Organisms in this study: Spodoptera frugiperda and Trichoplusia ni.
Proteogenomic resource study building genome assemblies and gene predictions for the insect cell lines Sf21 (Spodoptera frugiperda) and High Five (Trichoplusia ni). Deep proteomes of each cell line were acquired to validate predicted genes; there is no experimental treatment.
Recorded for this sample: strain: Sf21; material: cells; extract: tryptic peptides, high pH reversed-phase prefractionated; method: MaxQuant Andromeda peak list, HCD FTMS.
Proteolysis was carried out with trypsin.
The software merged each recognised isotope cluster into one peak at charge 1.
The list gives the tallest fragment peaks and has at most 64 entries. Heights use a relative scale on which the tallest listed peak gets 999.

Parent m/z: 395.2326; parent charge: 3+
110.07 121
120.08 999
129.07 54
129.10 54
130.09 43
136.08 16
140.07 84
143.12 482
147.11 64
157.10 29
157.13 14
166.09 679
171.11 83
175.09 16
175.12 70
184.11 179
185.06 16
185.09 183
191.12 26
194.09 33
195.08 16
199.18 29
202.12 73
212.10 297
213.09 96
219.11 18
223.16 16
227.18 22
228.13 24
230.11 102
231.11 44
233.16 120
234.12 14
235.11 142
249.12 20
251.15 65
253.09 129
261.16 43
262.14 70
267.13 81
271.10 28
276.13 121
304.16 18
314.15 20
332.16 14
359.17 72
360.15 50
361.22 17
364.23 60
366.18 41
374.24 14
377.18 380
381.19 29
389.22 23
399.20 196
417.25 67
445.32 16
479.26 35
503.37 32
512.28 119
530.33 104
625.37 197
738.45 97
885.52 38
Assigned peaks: y1 +K = 147.11, y2 +D = 262.14, y3 +H = 399.20, y4 +L = 512.28, y5 +L = 625.37, y6 +I = 738.45, y7 +F = 885.52, b2 +AV = 171.11, b3 +G = 228.13, y1-18 = 129.10, y1-17 = 130.09, y3-18 = 381.19, a2 = 143.12, int. GAF = 276.13, int. LLH = 364.23, int. LHD = 366.18, int. FIL = 374.24, int. GAFI = 389.22, int. LLHD = 479.26, imm. H = 110.07, imm. F = 120.08
Interpretation: AVGAFILLHDK
Chance of being right: 0.99
Next best: none found
Modifications: none; Formula: C56H90N14O14; Calculated mass: 1182.6761 Da; Bond coverage: 9 of 10; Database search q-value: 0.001; Protein's organism: Spodoptera frugiperda; Neutral mass: 1182.676 Da